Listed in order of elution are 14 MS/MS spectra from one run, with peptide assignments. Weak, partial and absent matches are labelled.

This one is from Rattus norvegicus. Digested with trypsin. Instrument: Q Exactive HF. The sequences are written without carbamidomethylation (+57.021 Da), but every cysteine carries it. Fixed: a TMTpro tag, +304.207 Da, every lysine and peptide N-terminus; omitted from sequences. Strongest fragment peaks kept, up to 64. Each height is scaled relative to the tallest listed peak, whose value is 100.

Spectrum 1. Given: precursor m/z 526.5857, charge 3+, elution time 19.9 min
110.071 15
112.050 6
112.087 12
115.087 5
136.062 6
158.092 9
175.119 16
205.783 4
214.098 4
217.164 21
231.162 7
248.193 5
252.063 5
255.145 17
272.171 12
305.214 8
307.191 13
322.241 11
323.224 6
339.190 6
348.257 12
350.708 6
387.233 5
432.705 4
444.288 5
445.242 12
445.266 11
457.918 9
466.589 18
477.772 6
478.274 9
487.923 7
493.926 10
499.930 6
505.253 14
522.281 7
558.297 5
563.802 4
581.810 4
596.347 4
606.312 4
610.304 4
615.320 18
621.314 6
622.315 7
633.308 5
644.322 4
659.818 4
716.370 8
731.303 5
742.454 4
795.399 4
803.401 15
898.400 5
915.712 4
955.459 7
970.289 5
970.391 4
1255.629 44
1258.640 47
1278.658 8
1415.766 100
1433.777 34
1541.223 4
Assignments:
112.09 imm(R-NH3)
158.09 y1-NH3+
175.12 y1+
231.16 b1++
255.15 y2-NH3+
272.17 y2+
305.21 whole tag
339.19 b3-H3PO4++
493.93 parent-H3PO4+++
505.25 parent-CH4SO+++
558.30 y5+
615.32 y6+
716.37 y7+
803.40 y8+
970.39 y9+
Candidates:
  RM[Oxidation]S[Phospho]STGGQTPR, probability 0.99

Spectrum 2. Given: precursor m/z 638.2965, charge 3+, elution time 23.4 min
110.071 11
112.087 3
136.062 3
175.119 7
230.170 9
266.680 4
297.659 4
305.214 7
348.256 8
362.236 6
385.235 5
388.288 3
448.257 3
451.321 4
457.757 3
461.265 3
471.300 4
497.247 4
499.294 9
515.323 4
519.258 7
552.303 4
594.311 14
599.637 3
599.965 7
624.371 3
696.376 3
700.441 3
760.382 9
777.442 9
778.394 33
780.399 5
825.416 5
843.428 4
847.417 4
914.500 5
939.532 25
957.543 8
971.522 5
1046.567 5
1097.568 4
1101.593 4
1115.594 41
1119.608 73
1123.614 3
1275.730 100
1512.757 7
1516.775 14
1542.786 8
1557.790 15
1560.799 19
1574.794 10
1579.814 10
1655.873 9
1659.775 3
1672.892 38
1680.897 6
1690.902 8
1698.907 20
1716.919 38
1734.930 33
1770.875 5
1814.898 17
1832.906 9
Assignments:
110.07 imm(H)
112.09 imm(R-NH3)
175.12 y1+
266.68 b2++
297.66 y6++
305.21 whole tag
348.26 a1+
385.24 b5-H3PO4++
515.32 b2-NH3+
519.26 b7-H3PO4++
594.31 y6+
700.44 b4+
760.38 y8-H2O+
778.39 y8+
847.42 y9-H3PO4+
Candidates:
  ARPAS[Phospho]TS[Phospho]PSPGAHGR, probability 0.70
  ARPAS[Phospho]T[Phospho]SPSPGAHGR, probability 0.05
  ARPAS[Phospho]TSPS[Phospho]PGAHGR, probability 0.05
  other, probability 0.20

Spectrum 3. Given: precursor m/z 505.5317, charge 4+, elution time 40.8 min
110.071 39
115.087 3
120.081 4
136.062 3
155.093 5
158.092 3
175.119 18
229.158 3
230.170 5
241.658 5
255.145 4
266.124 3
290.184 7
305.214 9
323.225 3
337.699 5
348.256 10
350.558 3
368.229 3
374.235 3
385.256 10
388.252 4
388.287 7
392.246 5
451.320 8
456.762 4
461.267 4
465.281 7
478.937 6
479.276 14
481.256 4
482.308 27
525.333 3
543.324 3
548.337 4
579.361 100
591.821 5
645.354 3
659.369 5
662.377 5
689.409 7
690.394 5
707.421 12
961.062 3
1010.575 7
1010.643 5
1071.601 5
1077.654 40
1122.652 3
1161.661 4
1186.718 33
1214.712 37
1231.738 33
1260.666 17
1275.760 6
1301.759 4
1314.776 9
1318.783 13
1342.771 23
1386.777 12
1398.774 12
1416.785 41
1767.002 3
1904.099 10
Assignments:
110.07 imm(H)
158.09 y1-NH3+
175.12 y1+
241.66 y4++
266.12 internal HQ
290.18 y5++
305.21 whole tag
368.23 y3-NH3+
385.26 y3+
392.25 b1+
461.27 b2-H2O+
465.28 y4-NH3+
479.28 b2+
482.31 y4+
548.34 a3+
579.36 y5+
645.35 b4-H3PO4+
690.39 y6-NH3+
707.42 y6+
1077.65 b5-H3PO4+
1214.71 b6-H3PO4+
1342.77 b7-H3PO4+
Candidates:
  SSPS[Phospho]KHQPPPIR, probability 0.90
  SS[Phospho]PSKHQPPPIR, probability 0.05

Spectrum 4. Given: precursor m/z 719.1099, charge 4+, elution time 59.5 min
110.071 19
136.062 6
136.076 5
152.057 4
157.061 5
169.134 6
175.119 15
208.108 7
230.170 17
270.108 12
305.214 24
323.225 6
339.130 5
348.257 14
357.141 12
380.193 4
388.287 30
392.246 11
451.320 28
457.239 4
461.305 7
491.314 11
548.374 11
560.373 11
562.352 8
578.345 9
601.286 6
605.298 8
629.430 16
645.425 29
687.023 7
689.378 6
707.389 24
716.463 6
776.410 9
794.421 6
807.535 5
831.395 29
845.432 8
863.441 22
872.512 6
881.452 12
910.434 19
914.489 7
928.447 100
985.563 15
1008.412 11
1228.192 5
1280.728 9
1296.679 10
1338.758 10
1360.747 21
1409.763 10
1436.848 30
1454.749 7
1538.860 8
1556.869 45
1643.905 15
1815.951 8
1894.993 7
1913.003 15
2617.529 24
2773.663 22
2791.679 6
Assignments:
175.12 y1+
270.11 internal PGD
305.21 whole tag
357.14 internal SPGD
392.25 b1+
491.31 b2+
578.35 b3+
605.30 y7+
629.43 internal PVK
689.38 b4-H2O+
707.39 b4+
776.41 b5-H2O+
794.42 b5+
831.40 y9+
863.44 b6-H2O+
881.45 b6+
910.43 y10-H2O+
928.45 y10+
1360.75 y11+
1538.86 y13-H2O+
1556.87 y13+
1894.99 y17-H3PO4+
Candidates:
  SVSESSPGDS[Phospho]PVKPPEGSSGAAR, probability 0.70
  SVSESS[Phospho]PGDSPVKPPEGSSGAAR, probability 0.25

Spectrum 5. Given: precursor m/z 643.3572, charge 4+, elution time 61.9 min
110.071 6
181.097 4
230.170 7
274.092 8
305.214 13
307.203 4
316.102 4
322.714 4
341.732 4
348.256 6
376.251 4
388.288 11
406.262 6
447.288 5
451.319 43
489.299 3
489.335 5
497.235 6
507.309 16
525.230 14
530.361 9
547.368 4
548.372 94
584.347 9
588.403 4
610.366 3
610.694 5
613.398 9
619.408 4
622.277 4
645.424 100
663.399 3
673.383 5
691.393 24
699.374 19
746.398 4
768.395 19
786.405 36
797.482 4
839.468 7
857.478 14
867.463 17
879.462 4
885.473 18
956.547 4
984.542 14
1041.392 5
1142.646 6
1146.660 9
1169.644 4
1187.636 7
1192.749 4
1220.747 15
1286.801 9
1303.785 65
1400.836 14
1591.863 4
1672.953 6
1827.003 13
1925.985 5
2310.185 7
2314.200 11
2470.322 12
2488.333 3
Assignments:
305.21 whole tag
406.26 b1+
451.32 y1+
489.30 b2-H2O+
507.31 b2+
525.23 internal PPGSGE
530.36 y2-H2O+
548.37 y2+
645.42 y3+
663.40 a4+
673.38 b4-H2O+
691.39 b4+
1169.64 y9+
1192.75 a6+
1220.75 b6+
1303.79 b7-H3PO4+
1400.84 b8-H3PO4+
1925.99 b13+
Candidates:
  TTPSPKT[Phospho]PPGSGEPPK, probability 0.95

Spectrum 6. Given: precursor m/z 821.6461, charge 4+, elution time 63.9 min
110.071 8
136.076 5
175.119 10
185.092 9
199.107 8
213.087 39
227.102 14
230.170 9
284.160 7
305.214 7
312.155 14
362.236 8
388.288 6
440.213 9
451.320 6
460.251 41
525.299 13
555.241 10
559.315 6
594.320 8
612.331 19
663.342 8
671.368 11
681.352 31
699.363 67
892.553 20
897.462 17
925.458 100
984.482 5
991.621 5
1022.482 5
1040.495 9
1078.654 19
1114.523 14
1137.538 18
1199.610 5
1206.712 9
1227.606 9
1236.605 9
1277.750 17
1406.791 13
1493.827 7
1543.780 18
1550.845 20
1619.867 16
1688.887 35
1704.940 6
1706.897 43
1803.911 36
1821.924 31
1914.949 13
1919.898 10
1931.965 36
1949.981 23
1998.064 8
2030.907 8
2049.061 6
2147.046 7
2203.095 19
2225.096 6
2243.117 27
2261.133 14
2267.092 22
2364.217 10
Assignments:
136.08 imm(Y)
175.12 y1+
185.09 internal SP
199.11 internal PE-CO
213.09 internal PD
227.10 internal PE
305.21 whole tag
312.16 internal PDV
362.24 b1+
440.21 internal PDVQ
460.25 y4+
525.30 b2+
555.24 internal PDVQD
594.32 b3-H2O+
612.33 b3+
671.37 a4+
681.35 b4-H2O+
699.36 b4+
892.55 y5+
897.46 a6+
925.46 b6+
991.62 y6+
1078.65 y7+
1137.54 b8+
1206.71 y8+
1236.61 b9+
1277.75 y9+
1406.79 y10+
1493.83 y11+
1550.85 y12+
1619.87 y13-H3PO4+
1706.90 y14-H3PO4+
1821.92 y15-H3PO4+
1919.90 y15+
1949.98 y16-H3PO4+
2049.06 y17-H3PO4+
2147.05 y17+
2261.13 y19-H3PO4+
Candidates:
  GYSSPEPDVQDSS[Phospho]GSEAQSVKPSTR, probability 0.90
  GYSSPEPDVQDS[Phospho]SGSEAQSVKPSTR, probability 0.10

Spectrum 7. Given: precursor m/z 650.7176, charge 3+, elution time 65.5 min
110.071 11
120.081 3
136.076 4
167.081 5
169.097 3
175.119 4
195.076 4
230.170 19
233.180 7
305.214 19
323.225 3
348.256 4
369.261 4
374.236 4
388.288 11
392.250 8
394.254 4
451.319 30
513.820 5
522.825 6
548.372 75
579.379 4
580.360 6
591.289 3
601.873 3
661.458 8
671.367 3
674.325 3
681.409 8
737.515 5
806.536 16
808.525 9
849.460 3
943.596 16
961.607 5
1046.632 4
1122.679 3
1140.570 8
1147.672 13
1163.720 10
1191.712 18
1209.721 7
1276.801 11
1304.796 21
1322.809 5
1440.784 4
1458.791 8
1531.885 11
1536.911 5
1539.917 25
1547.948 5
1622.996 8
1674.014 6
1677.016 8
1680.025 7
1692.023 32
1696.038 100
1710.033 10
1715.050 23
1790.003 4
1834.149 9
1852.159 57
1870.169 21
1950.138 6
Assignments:
110.07 imm(H)
120.08 imm(F)
305.21 whole tag
369.26 b1++
451.32 y1+
522.83 b4-H3PO4++
548.37 y2+
661.46 y3+
737.52 b1+
806.54 b2-H3PO4+
808.53 y4+
943.60 b3-H3PO4+
1046.63 y6+
1191.71 b5-H3PO4+
1304.80 b6-H3PO4+
1950.14 parent+
Candidates:
  KS[Phospho]HTFLPK, probability 0.85
  KSHT[Phospho]FLPK, probability 0.15

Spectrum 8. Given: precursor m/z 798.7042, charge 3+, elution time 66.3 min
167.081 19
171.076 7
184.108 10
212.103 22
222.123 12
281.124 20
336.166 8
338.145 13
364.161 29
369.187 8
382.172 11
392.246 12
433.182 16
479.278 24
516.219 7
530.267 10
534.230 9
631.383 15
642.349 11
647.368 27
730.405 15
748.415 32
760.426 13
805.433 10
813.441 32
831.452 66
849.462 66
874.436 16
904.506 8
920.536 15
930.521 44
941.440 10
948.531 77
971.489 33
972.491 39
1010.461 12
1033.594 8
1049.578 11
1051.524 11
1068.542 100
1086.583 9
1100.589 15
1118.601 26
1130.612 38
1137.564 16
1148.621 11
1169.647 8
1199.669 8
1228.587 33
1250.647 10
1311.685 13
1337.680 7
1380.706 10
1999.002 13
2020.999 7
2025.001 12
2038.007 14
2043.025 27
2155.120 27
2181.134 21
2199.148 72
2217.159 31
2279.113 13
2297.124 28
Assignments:
369.19 y3-NH3+
530.27 y5+
631.38 b3-H3PO4+
760.43 b4-H3PO4+
874.44 y9+
941.44 b5-H2O+
971.49 y10+
972.49 y10+ M+1
1051.52 y11-NH3+
1068.54 y11+
1137.56 y12-H3PO4+
1228.59 b8-H3PO4+
1250.65 y13-H3PO4+
1337.68 y14-H3PO4+
Candidates:
  RTS[Phospho]ETSIS[Phospho]PPGSSIGSPNR, probability 0.60
  RT[Phospho]SETSIS[Phospho]PPGSSIGSPNR, probability 0.30
  RTSET[Phospho]SIS[Phospho]PPGSSIGSPNR, probability 0.05

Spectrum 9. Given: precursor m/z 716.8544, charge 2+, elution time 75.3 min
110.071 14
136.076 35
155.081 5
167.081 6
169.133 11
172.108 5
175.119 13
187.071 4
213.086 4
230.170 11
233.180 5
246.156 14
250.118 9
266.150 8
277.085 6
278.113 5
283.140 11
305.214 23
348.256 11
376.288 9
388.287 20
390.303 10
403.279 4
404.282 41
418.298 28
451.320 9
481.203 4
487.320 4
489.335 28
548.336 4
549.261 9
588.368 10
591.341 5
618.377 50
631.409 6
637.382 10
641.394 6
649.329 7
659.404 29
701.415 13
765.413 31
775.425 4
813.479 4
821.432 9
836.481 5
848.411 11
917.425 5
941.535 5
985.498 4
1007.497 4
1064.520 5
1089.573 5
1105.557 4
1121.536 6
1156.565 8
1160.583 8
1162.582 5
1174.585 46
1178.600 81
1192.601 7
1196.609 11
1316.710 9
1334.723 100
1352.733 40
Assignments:
175.12 y1+
246.16 y2+
305.21 whole tag
390.30 a1+
418.30 b1+
487.32 b2-H3PO4+
549.26 y5+
848.41 y8+
917.43 y9-H3PO4+
1089.57 b8-H3PO4+
Candidates:
  IS[Phospho]GLESSEAR, probability 0.90

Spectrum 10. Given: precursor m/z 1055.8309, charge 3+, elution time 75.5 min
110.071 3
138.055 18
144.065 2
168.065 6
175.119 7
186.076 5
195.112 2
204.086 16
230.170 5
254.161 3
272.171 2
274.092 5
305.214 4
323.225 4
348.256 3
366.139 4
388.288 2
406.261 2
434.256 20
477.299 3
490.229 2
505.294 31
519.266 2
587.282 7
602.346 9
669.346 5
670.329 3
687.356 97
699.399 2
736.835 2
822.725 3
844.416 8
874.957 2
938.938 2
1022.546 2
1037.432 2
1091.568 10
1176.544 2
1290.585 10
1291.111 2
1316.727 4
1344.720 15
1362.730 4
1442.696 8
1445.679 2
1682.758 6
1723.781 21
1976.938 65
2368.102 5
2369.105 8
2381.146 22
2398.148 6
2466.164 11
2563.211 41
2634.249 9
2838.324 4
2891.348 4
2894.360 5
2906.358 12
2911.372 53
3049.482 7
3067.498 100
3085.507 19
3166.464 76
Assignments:
175.12 y1+
195.11 internal PP
254.16 internal PR
305.21 whole tag
406.26 a1+
434.26 b1+
477.30 a2+
505.29 b2+
519.27 y4+
602.35 b3+
669.35 y6-H2O+
670.33 y6-NH3+
687.36 y6+
699.40 b4+
736.84 y14++
1022.55 b7+
1091.57 b8-H3PO4+
1344.72 b10-H3PO4+
1442.70 b10+
1723.78 y17+
1976.94 y19+
2369.11 y23-H3PO4+
2381.15 b21-H3PO4+
2466.16 y24-H3PO4+
2563.21 y25-H3PO4+
2634.25 y26-H3PO4+
Candidates:
  EAPPPPES[Phospho]PRPPGPPATSGCDPAGTWR, probability 0.90

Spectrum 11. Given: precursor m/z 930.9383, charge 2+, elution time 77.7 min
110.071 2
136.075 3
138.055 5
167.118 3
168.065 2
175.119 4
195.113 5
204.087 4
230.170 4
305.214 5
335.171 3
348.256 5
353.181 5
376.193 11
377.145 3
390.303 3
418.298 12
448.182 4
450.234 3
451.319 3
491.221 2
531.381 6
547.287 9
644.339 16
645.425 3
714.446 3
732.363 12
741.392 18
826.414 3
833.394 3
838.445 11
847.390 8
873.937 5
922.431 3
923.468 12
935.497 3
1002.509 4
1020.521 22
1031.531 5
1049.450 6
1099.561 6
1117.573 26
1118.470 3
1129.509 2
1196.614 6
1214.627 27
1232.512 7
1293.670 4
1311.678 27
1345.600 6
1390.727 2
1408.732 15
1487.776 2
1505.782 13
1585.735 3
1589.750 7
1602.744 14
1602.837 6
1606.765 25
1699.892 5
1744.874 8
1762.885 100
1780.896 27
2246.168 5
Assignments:
175.12 y1+
305.21 whole tag
376.19 y3+
390.30 a1+
418.30 b1+
491.22 y4+
531.38 b2+
645.43 b3+
714.45 b4-H3PO4+
732.36 y6+
847.39 y7+
922.43 parent-NH3++
1031.53 b7-H3PO4+
1049.45 y9+
1118.47 y10-H3PO4+
1129.51 b7+
1232.51 y11-H3PO4+
1345.60 y12-H3PO4+
Candidates:
  LINS[Phospho]SDDLQDNSR, probability 0.98

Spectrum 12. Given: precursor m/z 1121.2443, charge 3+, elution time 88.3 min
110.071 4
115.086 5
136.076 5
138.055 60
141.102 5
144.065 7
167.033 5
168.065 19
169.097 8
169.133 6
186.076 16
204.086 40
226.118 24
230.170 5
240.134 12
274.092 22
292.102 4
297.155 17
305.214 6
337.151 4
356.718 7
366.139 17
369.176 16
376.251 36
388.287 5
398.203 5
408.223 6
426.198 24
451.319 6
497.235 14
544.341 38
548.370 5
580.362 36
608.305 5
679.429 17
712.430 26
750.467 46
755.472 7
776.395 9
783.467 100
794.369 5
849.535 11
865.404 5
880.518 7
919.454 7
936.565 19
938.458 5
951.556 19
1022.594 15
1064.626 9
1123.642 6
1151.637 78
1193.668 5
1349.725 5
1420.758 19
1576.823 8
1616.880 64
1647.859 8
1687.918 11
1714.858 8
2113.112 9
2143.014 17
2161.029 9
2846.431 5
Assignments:
141.10 internal PA-CO
169.10 internal PA
226.12 internal PQ
240.13 internal APA
297.16 internal PQA
305.21 whole tag
369.18 internal PAAE
376.25 b1+
408.22 internal PAPAA
426.20 internal AEPQ
497.24 internal PQAEA
544.34 b3+
580.36 y2+
679.43 y3+
712.43 b5+
750.47 y4+
755.47 a6+
783.47 b6+
849.54 y5+
880.52 b7+
936.57 y6+
951.56 b8+
1022.59 b9+
1064.63 y7+
1123.64 a10+
1151.64 b10+
1193.67 y8+
1349.73 y10-H3PO4+
1420.76 y11-H3PO4+
1576.82 b14+
1616.88 y13-H3PO4+
1647.86 b15+
1687.92 y14-H3PO4+
1714.86 y13+
2113.11 y18-H3PO4+
Candidates:
  APAPAAPAAEPQAEAPVASS[Phospho]EQSVAVKE, probability 0.55
  APAPAAPAAEPQAEAPVAS[Phospho]SEQSVAVKE, probability 0.45

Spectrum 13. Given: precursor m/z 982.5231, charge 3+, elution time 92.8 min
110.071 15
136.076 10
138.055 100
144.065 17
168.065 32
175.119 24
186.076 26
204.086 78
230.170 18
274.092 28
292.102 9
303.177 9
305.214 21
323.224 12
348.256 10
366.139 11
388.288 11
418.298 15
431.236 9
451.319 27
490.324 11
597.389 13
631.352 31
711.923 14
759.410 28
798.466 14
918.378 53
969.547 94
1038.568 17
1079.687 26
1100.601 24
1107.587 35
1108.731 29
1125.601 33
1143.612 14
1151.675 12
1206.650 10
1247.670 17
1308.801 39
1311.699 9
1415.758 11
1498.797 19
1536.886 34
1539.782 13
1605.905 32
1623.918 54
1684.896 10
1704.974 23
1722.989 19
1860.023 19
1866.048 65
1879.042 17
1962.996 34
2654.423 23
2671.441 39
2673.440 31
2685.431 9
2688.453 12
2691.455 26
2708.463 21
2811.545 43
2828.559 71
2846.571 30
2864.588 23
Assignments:
175.12 y1+
303.18 y2+
305.21 whole tag
418.30 b1+
431.24 y3+
490.32 b3++
597.39 b5++
631.35 y5+
711.92 b7++
759.41 y6+
969.55 y8+
1038.57 y9-H3PO4+
1125.60 y10-H3PO4+
1308.80 b6+
1311.70 y12-H3PO4+
1536.89 b8+
1539.78 y14-H3PO4+
1605.91 b9-H2O+
1623.92 b9+
1704.97 b10-H2O+
1722.99 b10+
1879.04 b12-H3PO4+
Candidates:
  LKETIDNNSVSS[Phospho]PLQSLQQR, probability 0.98

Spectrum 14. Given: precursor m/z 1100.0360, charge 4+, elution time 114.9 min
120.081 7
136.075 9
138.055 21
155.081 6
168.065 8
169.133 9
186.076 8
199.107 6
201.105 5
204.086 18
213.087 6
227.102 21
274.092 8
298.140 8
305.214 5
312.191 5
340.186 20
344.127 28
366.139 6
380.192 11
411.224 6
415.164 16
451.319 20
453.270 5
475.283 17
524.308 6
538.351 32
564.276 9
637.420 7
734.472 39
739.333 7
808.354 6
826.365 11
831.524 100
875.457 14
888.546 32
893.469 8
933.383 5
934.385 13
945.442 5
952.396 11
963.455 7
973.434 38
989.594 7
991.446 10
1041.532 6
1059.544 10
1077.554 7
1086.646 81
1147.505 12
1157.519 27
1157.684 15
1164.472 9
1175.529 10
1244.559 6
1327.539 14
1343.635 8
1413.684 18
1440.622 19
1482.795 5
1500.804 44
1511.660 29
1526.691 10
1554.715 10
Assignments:
120.08 imm(F)
155.08 internal PG
199.11 internal PT
213.09 internal DP
305.21 whole tag
344.13 internal PMD
380.19 internal PGPQ
415.16 internal PMDA
451.32 y1+
475.28 b2-H3PO4+
538.35 y2+
564.28 internal PSPGPQ
637.42 y3+
734.47 y4+
739.33 b4-H2O+
826.37 b5-H2O+
831.52 y5+
888.55 y6+
893.47 b6-H3PO4+
963.46 a6+
973.43 b6-H2O+
989.59 y7+
991.45 b6+
1077.55 b8-H3PO4+
1086.65 y8+
1157.52 b8-H2O+
1157.68 y9+
1175.53 b8+
1482.80 y12-H2O+
1500.80 y12+
1554.72 b12+
Candidates:
  TS[Phospho]PSSFPSPGPQPSGPSWTATFDPVPMDAPTGPPVSK, probability 0.80
  T[Phospho]SPSSFPSPGPQPSGPSWTATFDPVPMDAPTGPPVSK, probability 0.05